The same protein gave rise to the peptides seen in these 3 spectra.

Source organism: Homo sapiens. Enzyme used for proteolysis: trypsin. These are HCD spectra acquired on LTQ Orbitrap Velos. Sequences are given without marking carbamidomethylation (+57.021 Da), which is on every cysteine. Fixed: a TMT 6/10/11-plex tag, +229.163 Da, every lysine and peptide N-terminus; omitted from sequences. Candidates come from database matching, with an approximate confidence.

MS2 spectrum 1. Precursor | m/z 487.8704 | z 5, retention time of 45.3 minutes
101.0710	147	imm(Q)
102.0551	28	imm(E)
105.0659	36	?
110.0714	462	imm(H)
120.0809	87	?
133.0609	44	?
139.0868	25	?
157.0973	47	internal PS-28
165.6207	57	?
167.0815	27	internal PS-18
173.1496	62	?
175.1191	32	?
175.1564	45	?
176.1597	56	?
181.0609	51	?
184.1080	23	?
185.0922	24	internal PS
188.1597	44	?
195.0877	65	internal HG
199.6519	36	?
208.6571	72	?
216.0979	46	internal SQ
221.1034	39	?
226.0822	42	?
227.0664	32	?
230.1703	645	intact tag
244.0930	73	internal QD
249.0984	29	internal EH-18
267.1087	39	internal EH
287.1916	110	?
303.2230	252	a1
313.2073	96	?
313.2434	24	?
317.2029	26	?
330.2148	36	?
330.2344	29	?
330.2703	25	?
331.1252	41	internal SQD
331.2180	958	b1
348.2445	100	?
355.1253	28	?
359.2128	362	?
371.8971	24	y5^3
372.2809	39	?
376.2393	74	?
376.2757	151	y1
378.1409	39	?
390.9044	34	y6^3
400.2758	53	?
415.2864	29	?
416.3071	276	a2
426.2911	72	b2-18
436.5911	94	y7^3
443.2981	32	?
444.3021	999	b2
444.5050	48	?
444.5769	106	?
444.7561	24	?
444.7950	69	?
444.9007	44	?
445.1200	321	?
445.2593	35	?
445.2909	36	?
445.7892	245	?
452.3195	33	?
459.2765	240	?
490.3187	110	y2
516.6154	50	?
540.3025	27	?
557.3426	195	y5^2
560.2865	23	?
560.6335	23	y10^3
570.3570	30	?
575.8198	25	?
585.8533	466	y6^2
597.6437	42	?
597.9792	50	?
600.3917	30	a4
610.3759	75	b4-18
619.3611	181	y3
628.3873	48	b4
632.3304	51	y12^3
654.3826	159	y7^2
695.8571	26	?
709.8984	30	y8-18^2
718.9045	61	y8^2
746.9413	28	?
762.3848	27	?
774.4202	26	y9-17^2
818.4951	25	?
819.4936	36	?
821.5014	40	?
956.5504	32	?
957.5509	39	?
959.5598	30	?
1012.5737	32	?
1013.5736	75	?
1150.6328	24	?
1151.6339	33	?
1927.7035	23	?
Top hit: TIPSQDQEHGHKENK
Est. probability: 0.99

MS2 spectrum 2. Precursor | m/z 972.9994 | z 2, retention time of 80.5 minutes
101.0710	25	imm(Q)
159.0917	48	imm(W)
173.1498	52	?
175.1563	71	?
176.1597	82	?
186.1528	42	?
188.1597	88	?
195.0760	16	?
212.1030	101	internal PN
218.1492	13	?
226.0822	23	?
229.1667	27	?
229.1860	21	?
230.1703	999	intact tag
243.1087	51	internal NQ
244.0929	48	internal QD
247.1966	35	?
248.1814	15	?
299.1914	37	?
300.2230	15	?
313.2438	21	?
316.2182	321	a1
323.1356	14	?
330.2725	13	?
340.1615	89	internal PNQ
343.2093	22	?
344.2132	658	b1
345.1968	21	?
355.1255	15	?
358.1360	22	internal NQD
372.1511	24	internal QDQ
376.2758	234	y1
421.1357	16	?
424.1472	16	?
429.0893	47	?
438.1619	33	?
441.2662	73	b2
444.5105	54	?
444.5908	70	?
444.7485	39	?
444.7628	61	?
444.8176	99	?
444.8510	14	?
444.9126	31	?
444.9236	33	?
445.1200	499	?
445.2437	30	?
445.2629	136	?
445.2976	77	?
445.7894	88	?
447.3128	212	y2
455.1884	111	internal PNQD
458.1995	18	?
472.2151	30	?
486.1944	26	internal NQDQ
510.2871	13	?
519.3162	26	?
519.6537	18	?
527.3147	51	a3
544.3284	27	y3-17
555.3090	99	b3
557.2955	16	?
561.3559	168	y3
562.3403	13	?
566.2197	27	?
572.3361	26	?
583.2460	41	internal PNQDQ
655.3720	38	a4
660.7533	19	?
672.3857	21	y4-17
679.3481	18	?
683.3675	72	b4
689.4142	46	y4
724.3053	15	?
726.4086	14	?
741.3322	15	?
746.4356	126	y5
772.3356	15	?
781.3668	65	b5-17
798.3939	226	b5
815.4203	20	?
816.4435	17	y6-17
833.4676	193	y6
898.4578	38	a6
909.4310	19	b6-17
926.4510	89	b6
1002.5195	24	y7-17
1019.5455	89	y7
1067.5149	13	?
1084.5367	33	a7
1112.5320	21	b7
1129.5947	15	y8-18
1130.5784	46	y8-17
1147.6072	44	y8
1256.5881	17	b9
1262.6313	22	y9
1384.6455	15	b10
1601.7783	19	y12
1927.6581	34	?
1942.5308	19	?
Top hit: NPNQDQWSGQNAK
Est. probability: 0.99

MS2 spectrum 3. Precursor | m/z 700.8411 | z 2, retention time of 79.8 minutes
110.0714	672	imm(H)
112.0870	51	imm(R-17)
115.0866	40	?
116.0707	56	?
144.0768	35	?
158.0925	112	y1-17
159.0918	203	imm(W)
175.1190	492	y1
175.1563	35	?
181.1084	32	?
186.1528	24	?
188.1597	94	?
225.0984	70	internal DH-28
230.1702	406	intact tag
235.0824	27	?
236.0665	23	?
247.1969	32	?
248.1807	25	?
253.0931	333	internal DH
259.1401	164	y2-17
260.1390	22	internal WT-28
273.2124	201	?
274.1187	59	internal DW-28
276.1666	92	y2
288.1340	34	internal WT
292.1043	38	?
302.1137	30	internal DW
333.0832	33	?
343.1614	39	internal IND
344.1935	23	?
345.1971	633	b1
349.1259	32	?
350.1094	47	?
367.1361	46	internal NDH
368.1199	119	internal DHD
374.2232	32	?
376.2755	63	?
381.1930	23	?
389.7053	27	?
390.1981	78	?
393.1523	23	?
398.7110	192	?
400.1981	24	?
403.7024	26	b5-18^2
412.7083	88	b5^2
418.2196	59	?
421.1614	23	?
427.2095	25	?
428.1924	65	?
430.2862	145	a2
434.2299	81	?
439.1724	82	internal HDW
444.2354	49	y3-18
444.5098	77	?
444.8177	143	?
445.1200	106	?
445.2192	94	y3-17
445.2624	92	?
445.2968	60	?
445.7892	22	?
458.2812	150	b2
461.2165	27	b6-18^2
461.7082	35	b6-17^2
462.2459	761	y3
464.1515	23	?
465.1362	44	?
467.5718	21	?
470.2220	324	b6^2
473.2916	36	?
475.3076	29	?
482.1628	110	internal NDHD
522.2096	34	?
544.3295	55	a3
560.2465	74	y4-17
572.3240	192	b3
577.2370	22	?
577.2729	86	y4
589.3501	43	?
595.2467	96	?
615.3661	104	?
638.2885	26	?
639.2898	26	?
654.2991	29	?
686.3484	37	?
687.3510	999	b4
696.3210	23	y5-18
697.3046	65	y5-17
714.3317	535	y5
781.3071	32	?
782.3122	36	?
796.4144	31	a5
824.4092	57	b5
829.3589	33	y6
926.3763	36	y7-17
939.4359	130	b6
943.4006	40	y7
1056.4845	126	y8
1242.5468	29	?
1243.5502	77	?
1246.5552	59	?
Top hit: DINDHDWTR
Est. probability: 0.99

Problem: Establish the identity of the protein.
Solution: Semenogelin-2 (SEMG2, Q02383).

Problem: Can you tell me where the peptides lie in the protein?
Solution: DINDHDWTR (72-80), TIPSQDQEHGHKENK (451-465), NPNQDQWSGQNAK (512-524).

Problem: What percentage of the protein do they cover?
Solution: They cover 6% of the protein, 37 of its 582 residues.